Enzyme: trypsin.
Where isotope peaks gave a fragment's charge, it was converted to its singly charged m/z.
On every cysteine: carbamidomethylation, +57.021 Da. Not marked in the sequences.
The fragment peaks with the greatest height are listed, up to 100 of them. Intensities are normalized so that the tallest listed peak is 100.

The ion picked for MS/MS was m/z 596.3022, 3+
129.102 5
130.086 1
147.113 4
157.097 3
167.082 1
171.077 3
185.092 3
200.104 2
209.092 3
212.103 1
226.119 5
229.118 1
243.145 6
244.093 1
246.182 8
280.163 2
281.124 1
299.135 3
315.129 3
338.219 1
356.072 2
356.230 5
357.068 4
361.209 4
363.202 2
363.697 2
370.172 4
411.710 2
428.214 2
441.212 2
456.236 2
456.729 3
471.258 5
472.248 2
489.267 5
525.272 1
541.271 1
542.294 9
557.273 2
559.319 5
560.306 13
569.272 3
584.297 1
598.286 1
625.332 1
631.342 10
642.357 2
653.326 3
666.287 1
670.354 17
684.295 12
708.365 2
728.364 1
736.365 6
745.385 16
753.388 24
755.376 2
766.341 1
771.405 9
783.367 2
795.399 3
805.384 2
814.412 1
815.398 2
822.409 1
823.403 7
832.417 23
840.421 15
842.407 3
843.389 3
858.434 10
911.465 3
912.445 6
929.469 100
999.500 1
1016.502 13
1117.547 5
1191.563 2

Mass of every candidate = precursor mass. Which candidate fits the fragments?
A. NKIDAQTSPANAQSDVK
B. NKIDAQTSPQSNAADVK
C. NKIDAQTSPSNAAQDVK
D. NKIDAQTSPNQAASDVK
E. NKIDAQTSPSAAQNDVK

NKIDAQTSPSNAAQDVK, candidate C. Count the b and y ions that match: 14 for A, 14 for B, 18 for C, 14 for D and 16 for E.

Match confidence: firm
Annotated peaks: 929.47 (y9), 753.39 (b7-18), 832.42 (y8), 670.35 (b6), 745.39 (y7), 840.42 (b8-18), 560.31 (y5), 1016.50 (y10), 858.43 (b8), 631.34 (y6), 771.41 (b7), 542.29 (b5), 246.18 (y2), 912.45 (y9-17), 243.15 (b2), 471.26 (b4), 356.23 (b3), 489.27 (y4), 129.10 (y1-18), 1117.55 (y11), 226.12 (b2-17), 361.21 (y3), 147.11 (y1), 370.17 (internal PSNA), 185.09 (internal SP), 299.14 (internal PSN), 315.13 (internal DAQ), 157.10 (internal SP-28), 653.33 (b6-17), 569.27 (internal PSNAAQ), 911.47 (y9-18), 456.73 (y9-17(2+)), 815.40 (y8-17), 441.21 (internal PSNAA), 200.10 (internal AQ), 428.21 (internal IDAQ), 642.36 (a6), 456.24 (y9-18(2+)), 338.22 (b3-18), 130.09 (y1-17), 728.36 (y7-17), 229.12 (internal ID), 814.41 (y8-18), 167.08 (internal SP-18), 244.09 (internal QD), 281.12 (internal PSN-18), 525.27 (b5-17)